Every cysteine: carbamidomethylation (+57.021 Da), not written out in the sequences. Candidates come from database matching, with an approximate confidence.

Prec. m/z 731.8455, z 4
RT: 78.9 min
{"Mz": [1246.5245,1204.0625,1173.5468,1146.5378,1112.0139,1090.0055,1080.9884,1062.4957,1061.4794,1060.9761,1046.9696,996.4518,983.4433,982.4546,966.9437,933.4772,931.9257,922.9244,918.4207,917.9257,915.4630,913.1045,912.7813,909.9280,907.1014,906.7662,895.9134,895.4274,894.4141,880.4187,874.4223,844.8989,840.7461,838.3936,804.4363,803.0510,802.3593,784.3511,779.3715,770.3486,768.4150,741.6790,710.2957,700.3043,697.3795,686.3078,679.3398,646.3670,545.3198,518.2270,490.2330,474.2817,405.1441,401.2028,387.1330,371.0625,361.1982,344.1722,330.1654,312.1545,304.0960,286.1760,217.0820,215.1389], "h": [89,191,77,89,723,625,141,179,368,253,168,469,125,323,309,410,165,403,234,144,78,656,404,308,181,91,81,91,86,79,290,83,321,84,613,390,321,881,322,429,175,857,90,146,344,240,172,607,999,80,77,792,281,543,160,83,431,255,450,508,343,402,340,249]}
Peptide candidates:
  GMDTLALPMVANFPAPPTEEASTAIWR and a calcium ion in place of two protons (+37.947 Da), position not fixed by the fragments, probability 0.40
Interpreted peaks:
361.20	y2
474.28	y3
545.32	y4
646.37	y5
804.44	y7
933.48	y8
1112.01	y20++
304.10	b3
405.14	b4
518.23	b5
344.17	y2-NH3
915.46	y8-H2O
387.13	b4-H2O
490.23	a5
286.18	int. TLA
312.15	int. DTL-H2O
330.17	int. DTL
401.20	int. DTLA

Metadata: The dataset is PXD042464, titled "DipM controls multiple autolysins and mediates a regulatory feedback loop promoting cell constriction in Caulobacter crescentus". Sampled organism(s): Caulobacter vibrioides. The sample: strain: NA1000 derivative; material: cells; extract: anti-FLAG co-immunoprecipitation after formaldehyde crosslinking. Proteins were proteolysed with trypsin. Fragmentation was carried out by HCD, with Q Exactive Plus as the instrument.